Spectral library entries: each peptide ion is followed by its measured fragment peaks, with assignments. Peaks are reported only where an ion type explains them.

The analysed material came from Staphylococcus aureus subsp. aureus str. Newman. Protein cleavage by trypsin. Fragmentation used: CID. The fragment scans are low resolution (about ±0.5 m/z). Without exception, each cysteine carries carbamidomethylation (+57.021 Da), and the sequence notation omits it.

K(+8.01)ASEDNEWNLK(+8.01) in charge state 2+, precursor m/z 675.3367
```
382.3 : 8 [y3]
521.4 : 10 [b5-H2O]
539.3 : 17 [b5]
541.8 : 7 [b9 2+]
568.4 : 25 [y4]
598.4 : 9 [b10 2+ or y10-H2O 2+]
636.2 : 6 [b6-NH3]
666.3 : 100 [parent-H2O 2+]
764.4 : 6 [b7-H2O]
782.4 : 12 [b7]
811.4 : 30 [y6]
812.5 : 7 [y6 M+1]
926.5 : 20 [y7]
927.5 : 6 [y7 M+1]
968.5 : 9 [b8]
1055.5 : 7 [y8]
1082.6 : 16 [b9]
1142.6 : 34 [y9]
1143.6 : 6 [y9 M+1]
1195.6 : 20 [b10]
1213.7 : 39 [y10]
1214.7 : 9 [y10 M+1]
```
Estimated confidence: 0.99